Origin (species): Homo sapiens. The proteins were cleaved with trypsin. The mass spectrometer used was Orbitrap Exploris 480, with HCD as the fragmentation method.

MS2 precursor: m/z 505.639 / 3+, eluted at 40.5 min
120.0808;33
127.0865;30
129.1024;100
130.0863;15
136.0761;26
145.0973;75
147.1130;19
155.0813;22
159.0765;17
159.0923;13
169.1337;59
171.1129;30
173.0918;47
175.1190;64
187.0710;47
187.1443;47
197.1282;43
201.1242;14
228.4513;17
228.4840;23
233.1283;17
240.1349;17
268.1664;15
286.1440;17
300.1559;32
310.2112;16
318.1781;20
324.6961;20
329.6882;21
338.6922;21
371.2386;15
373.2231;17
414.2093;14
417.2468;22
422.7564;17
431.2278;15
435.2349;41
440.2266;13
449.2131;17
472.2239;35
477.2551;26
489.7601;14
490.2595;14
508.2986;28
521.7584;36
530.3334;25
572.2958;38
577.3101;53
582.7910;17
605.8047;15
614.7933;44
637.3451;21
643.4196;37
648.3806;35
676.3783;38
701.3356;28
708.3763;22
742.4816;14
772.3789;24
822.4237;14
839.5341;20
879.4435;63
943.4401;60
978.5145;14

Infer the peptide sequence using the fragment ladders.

A neutral mass of 1513.895 Da follows from the precursor at m/z 505.639 with charge 3+.

y series, reading in from the C-terminus, initial value water plus a proton (19.018):
y1 147.1130: +128.0952 = K
y3 318.1781: +171.0651 = maybe G + N; order not shown
y4 417.2468: +99.0687 = V
y5 530.3334: +113.0866 = L/I
y6 643.4196: +113.0862 = L/I
y7 742.4816: +99.0620 = V
y8 839.5341: +97.0525 = P
From the final y ion to the whole peptide (MH+): 675.37 = residues not identified by this step

b series, reading in from the N-terminus, initial value a proton (1.007):
b? 449.2131: +448.2058 = residues not identified by this step
b? 577.3101: +128.0970 = K
b? 676.3783: +99.0682 = V

From these steps alone: {448.2058}KVPVLLV{171.0651}K. I and L are not distinguished.

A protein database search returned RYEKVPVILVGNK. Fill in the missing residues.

448.2058 = RYE (calculated 448.207)
171.0651 = GN (calculated 171.064)
Total: 1513.898 Da calculated, 1513.895 Da from the precursor.

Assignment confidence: near certain
Annotation: 129.1024 y_1-H2O, 577.3101 b_4, 676.3783 b_5, 643.4196 y_6, 648.3806 a_5, 136.0761 imm. Y, 530.3334 y_5, 417.2468 y_4, 338.6922 b_5^2, 329.6882 b_5-H2O^2, 839.5341 y_8, 318.1781 y_3, 147.1130 y_1, 449.2131 b_3, 130.0863 y_1-NH3, 742.4816 y_7